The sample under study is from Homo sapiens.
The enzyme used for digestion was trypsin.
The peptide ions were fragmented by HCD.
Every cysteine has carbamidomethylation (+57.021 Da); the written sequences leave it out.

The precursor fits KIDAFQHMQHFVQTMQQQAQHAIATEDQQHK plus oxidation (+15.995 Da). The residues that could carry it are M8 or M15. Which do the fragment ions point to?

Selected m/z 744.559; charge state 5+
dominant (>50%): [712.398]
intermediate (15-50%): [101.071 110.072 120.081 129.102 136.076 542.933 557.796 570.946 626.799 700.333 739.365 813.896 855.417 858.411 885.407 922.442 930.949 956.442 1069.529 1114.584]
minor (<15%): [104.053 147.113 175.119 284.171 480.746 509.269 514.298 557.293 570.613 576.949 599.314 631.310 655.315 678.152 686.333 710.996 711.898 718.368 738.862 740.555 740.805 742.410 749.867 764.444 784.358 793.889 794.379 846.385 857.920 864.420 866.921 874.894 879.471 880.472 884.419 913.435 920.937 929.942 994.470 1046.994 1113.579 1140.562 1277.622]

Checked against b10++ at 626.799, b11++ at 700.333 and b13++ at 813.896: M8 fits, no fit for M15. M8 is the site: KIDAFQHM[Oxidation]QHFVQTMQQQAQHAIATEDQQHK.

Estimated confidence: 0.99
What each peak is: 101.071 is immonium Q | 104.053 is immonium M | 110.072 is immonium H | 120.081 is immonium F | 129.102 is y1-H2O+ | 147.113 is y1+ | 284.171 is y2+ | 542.933 is b13+++ | 626.799 is b10++ | 655.315 is y5+ | 700.333 is b11++ | 738.862 is y13++ | 739.365 is y13++ isotope | 749.867 is b12++ | 784.358 is y6+ | 793.889 is y14-H2O++ | 794.379 is y14-NH3++ | 813.896 is b13++ | 855.417 is b14-H2O++ | 857.920 is y15-H2O++ | 858.411 is y15-NH3++ | 864.420 is b14++ | 866.921 is y15++ | 885.407 is y7+ | 920.937 is b15-H2O++ | 922.442 is y16-NH3++ | 929.942 is b15++ | 930.949 is y16++ | 956.442 is y8+ | 1046.994 is y18++ | 1069.529 is y9+ | 1140.562 is y10+ | 1277.622 is y11+